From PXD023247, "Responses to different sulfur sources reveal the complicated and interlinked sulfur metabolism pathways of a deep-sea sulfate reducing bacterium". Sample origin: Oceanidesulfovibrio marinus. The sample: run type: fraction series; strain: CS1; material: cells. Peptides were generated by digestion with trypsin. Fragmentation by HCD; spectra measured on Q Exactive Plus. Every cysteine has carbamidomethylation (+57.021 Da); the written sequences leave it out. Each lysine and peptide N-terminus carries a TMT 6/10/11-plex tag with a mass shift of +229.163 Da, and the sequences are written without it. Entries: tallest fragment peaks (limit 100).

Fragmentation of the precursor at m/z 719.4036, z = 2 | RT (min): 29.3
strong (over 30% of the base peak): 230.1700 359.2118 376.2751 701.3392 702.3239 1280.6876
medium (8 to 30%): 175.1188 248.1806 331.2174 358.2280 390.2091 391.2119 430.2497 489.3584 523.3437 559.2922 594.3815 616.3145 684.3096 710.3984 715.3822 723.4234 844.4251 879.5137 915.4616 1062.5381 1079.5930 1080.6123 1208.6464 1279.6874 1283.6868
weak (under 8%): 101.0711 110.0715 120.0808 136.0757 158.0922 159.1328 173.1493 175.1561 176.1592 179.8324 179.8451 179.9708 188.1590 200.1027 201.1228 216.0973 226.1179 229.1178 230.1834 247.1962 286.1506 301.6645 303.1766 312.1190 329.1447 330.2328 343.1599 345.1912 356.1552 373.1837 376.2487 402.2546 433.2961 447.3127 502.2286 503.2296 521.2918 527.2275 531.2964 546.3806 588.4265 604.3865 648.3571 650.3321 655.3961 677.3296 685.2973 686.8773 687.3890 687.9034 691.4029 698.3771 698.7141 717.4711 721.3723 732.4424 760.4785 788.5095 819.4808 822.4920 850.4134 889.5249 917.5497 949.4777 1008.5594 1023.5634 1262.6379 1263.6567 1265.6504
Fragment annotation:
ion	m/z
y1 +K	376.2751
y2 +F	523.3437
y3 +A	594.3815
y4 +E	723.4234
y5 +V	822.4920
y6 +G	879.5137
y7 +E	1008.5594
y8 +A	1079.5930
b1 +E	359.2118
b2 +A	430.2497
b3 +E	559.2922
b4 +G	616.3145
b5 +V	715.3822
b6 +E	844.4251
b7 +A	915.4616
b8 +F	1062.5381
a1	331.2174
a2	402.2546
a3	531.2964
a5	687.3890
parent-18^2+	710.3984
Imm-F	120.0808
cleaved tag	230.1700
ID: EAEGVEAFK (confident, 99%)
Modified residues: only the fixed ones
Molecular formula: C59[13C]8H106N12[15N]2O20
Calculated mass: 1436.7917 Da
Precursor error: +0.7 ppm
Explained intensity: 40%
Bond coverage: 8 of 8
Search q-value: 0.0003
Protein match: Protein-glutamate methylesterase/protein-glutamine glutaminase (cheB, A0A6P1ZIT9)
Position in protein: 228-236
Neutral mass: 1436.793 Da